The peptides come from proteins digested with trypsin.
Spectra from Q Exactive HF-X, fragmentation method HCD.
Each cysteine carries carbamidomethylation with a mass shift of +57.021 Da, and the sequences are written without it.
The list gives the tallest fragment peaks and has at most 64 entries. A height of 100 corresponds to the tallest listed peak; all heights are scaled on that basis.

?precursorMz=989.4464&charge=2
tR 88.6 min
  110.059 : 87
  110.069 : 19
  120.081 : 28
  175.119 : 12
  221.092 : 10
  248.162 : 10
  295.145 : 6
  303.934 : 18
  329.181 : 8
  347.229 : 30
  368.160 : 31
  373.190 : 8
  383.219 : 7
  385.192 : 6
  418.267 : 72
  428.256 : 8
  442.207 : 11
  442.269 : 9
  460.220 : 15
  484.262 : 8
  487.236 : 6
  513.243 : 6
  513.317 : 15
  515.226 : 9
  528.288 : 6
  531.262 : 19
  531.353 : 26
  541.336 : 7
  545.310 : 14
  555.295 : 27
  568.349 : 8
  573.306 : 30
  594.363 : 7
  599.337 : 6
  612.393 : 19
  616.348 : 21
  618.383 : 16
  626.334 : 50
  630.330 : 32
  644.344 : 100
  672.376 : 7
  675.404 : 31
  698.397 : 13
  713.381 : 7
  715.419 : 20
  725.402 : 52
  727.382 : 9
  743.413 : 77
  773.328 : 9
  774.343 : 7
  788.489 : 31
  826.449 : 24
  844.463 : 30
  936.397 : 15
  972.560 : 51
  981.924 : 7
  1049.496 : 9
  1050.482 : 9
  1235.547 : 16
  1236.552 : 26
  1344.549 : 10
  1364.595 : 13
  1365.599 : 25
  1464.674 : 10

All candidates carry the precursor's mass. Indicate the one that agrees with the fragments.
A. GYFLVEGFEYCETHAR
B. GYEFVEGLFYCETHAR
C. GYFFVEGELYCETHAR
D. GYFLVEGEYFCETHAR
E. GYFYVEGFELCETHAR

GYFFVEGELYCETHAR, option C. Count the b and y ions that match: 8 for A, 7 for B, 12 for C, 7 for D and 7 for E.

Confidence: 0.99
Assigned peaks:
368.160	b3
120.081	F immonium
1365.599	b11
110.069	H immonium
1235.547	y10
936.397	y7
1364.595	y11
175.119	y1
221.092	b2
773.328	y6
515.226	b4
1049.496	y8
484.262	y4
383.219	y3
487.236	a4